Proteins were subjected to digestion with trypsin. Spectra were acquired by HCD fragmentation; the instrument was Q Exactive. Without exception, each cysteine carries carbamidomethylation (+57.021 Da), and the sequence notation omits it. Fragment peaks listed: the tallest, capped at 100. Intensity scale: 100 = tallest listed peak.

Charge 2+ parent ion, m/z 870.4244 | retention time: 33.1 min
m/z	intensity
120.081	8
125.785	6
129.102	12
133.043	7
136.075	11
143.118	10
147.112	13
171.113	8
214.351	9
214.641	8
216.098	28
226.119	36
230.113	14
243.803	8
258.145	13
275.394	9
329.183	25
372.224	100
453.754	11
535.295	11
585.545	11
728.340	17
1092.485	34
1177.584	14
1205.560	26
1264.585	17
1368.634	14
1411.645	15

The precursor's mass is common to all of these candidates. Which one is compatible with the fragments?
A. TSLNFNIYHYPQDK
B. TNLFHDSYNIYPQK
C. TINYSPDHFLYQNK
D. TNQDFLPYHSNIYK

Answer: B
b and y ions with a match: 2 for A, 11 for B, 3 for C and 2 for D.

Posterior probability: 0.99
Peaks accounted for: 372.224 y3, 226.119 internal-PQ, 1092.485 b9, 216.098 b2, 1205.560 b10, 329.183 b3, 728.340 b6, 1264.585 y10, 1411.645 y11, 1368.634 b11, 147.112 y1, 258.145 y2-NH3, 129.102 y1-H2O, 136.075 immonium Y, 535.295 y4, 120.081 immonium F